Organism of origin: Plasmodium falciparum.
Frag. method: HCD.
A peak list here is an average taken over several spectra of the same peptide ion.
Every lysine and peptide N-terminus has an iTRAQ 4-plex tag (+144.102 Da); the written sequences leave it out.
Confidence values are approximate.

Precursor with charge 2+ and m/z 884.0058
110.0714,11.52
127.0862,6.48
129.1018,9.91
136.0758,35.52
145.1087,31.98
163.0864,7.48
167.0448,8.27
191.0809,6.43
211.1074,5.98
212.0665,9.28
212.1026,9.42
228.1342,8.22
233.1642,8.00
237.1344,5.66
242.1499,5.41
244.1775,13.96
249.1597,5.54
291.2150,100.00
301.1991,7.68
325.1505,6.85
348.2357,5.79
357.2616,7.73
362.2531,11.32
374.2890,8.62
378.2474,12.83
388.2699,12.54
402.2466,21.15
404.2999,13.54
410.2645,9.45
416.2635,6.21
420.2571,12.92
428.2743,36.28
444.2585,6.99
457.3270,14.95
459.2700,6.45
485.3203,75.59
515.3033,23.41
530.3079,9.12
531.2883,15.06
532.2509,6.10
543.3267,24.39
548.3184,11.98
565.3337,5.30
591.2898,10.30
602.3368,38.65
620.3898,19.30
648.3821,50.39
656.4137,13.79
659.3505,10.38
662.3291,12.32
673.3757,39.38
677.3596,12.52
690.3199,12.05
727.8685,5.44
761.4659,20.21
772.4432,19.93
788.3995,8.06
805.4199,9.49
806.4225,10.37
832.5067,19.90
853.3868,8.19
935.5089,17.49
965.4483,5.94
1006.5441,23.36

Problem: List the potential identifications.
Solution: VIQYLAYVASSHK (99%)

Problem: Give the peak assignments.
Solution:
291.2150: y1
428.2743: y2
515.3033: y3
602.3368: y4
673.3757: y5
772.4432: y6
935.5089: y7
1006.5441: y8
244.1775: b1
357.2616: b2
485.3203: b3
648.3821: b4
761.4659: b5
832.5067: b6
410.2645: y2-18
457.3270: a3
620.3898: a4
242.1499: int IQ
110.0714: Imm-H
136.0758: Imm-Y
145.1087: tag ion

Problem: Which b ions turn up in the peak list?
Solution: b1, b2, b3, b4, b5 and b6.